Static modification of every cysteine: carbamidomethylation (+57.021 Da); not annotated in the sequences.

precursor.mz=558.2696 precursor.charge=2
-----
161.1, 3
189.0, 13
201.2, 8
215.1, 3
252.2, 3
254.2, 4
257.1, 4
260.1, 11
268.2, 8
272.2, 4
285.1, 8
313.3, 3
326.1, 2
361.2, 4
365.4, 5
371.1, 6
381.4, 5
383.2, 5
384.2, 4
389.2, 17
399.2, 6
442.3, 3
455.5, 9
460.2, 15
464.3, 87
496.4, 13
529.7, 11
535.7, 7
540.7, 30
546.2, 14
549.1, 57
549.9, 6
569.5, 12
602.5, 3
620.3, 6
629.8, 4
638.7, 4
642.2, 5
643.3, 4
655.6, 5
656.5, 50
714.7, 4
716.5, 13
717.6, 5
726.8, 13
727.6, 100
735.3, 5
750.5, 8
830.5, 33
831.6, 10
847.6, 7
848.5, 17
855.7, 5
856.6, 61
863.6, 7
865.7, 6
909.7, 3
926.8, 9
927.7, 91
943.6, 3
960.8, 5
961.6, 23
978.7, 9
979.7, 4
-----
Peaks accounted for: 268.2 = y2, 381.4 = y3, 496.4 = y4, 656.5 = y5, 727.6 = y6, 856.6 = y7, 927.7 = y8, 464.3 = y8++, 529.7 = y9++, 189.0 = b2, 260.1 = b3, 389.2 = b4, 460.2 = b5, 620.3 = b6, 735.3 = b7, 848.5 = b8, 961.6 = b9, 909.7 = y8-H2O, 455.5 = y8-H2O++, 371.1 = b4-H2O, 442.3 = b5-H2O, 602.5 = b6-H2O, 830.5 = b8-H2O, 943.6 = b9-H2O, 161.1 = a2, 361.2 = a4, 549.1 = prec-H2O++, 831.6 = b8-H2O M+1
Potential peptides:
1. GMAEACDILK(+8.01), 99%
Mods: a heavy SILAC label on K10
Bonds covered: 9 of 9
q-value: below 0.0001
Observed mass: 1114.525 Da

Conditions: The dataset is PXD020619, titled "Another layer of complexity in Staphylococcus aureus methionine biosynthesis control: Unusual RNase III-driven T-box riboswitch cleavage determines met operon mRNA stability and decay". The sample is from Staphylococcus aureus subsp. aureus str. Newman. Recorded for this sample: strain: Newman; material: cells; medium: chemically defined medium without methionine; treatment: methionine addition after methionine deprivation; dose: 10 mM methionine. Proteolytic enzyme: trypsin. Fragment tolerance: 0.5 m/z.